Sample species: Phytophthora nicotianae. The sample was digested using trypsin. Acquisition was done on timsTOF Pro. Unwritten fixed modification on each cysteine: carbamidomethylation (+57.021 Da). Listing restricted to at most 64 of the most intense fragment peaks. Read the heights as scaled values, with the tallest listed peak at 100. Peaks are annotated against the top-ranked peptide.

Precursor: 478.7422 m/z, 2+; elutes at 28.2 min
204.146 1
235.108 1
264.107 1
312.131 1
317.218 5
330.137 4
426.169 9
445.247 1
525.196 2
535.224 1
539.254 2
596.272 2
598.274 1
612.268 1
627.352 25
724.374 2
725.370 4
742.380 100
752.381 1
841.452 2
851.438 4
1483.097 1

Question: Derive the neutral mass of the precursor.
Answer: The value is 955.470 Da, the product of (m/z − 1.00728) and 2.

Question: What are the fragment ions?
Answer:
- y3+, 317.218
- internal DFY, 426.169
- internal DFYL, 539.254
- y5+, 627.352
- y6-H2O+, 724.374
- y6+, 742.380
- y7+, 841.452

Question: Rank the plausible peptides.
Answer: DVDFYLGK
Reliability: very high, 99%

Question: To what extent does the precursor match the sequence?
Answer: m/z (calc) = 478.7398; error = +5.0 ppm.

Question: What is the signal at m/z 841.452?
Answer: The annotation at m/z 841.452 is y7+, which stands for the last 7 residues (VDFYLGK), charge 1+.